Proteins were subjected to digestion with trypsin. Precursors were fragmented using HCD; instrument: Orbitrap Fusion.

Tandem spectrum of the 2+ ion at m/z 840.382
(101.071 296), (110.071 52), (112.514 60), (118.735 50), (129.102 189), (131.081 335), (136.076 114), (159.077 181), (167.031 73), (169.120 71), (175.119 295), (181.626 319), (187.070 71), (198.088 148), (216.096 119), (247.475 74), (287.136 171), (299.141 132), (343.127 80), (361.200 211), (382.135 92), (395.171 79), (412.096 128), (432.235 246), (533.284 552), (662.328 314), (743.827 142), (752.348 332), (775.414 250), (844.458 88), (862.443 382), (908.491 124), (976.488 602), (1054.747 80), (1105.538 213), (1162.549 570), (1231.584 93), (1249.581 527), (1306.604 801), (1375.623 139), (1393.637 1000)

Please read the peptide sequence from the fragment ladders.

The precursor has m/z 840.382 and charge 2+, which gives a neutral mass of 1678.749 Da.

Reading from the C-terminal end, the y series starts at water plus a proton (19.018):
y1 175.119: +156.101 = R
y2 361.200: +186.081 = W
y3 432.235: +71.035 = A
y4 533.284: +101.049 = T
y5 662.328: +129.044 = E
y6 775.414: +113.086 = L/I
y7 862.443: +87.029 = S
y8 976.488: +114.045 = N
y9 1105.538: +129.050 = E
y10 1162.549: +57.011 = G
y11 1249.581: +87.032 = S
y12 1306.604: +57.023 = G
y13 1393.637: +87.033 = S
Difference between MH+ and the last y ion: 286.12 = a gap, not read here

b ions in order from the N-terminus, measured from a proton (1.007):
b2 159.077: +158.070 = a gap that may be A + S, or G + T (this step gives no order)
b3 287.136: +128.059 = Q

Result: [gap 158.070]QSGSGENSLETAWR, incomplete where a mass is shown. L stands for leucine or isoleucine, which have the same mass.

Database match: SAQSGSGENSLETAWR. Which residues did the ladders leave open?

- SA: calculated 158.069, observed 158.070
Peptide mass: 1678.755 Da (calculated).

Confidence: almost certain
Assigned peaks: 1393.637 (y13) | 1306.604 (y12) | 976.488 (y8) | 1162.549 (y10) | 533.284 (y4) | 1249.581 (y11) | 862.443 (y7) | 131.081 (a2) | 752.348 (y14-18(2+)) | 662.328 (y5) | 101.071 (imm(Q)) | 175.119 (y1) | 775.414 (y6) | 432.235 (y3) | 1105.538 (y9) | 361.200 (y2) | 159.077 (b2) | 287.136 (b3) | 198.088 (int. QS-18) | 1375.623 (y13-18) | 216.096 (int. QS) | 1231.584 (y11-18) | 187.070 (int. GE)